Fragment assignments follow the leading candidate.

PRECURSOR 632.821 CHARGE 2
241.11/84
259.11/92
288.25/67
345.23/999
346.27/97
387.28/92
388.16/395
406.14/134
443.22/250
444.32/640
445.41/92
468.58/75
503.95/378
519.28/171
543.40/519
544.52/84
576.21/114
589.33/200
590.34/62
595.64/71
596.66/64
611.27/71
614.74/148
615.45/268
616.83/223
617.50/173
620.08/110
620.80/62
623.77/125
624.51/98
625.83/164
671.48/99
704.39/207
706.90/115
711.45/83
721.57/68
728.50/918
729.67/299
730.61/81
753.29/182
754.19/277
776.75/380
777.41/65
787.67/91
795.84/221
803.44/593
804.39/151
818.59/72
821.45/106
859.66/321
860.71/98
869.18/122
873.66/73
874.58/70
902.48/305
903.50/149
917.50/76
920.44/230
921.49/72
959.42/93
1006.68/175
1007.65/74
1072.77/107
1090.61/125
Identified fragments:
288.25,y2
345.23,y3
444.32,y4
543.40,y5
671.48,y6
728.50,y7
859.66,y8
1006.68,y9
503.95,y9++
259.11,b2
406.14,b3
821.45,b7
920.44,b8
1090.61,b10
711.45,y7-NH3
241.11,b2-H2O
388.16,b3-H2O
519.28,b4-H2O
576.21,b5-H2O
704.39,b6-H2O
803.44,b7-H2O
902.48,b8-H2O
959.42,b9-H2O
623.77,prec-H2O++
445.41,y4 isotope
544.52,y5 isotope
729.67,y7 isotope
860.71,y8 isotope
903.50,b8-H2O isotope
921.49,b8 isotope
1007.65,y9 isotope
Candidates:
- EEFMGQVVGIR (confidence 99%)
PTMs: none; Formula: C55H89N15O17S; Monoisotopic mass: 1263.6282 Da; Share of listed intensity explained: 64%; Cleavages seen: 9 of 10; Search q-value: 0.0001; Protein: Uncharacterized protein (Tb08.5H5.480, Q57UJ2); Taxon: Trypanosoma brucei; Precursor neutral mass: 1263.627 Da

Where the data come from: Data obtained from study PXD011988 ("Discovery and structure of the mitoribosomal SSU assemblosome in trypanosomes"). The sample was obtained from Trypanosoma brucei brucei TREU927. Recorded for this sample: strain: TREU927; material: affinity-purified mitoribosomal small subunit assembly intermediate. Proteins were proteolysed with trypsin. Recorded on LTQ Orbitrap Elite. The fragment scans are low resolution (about ±0.5 m/z).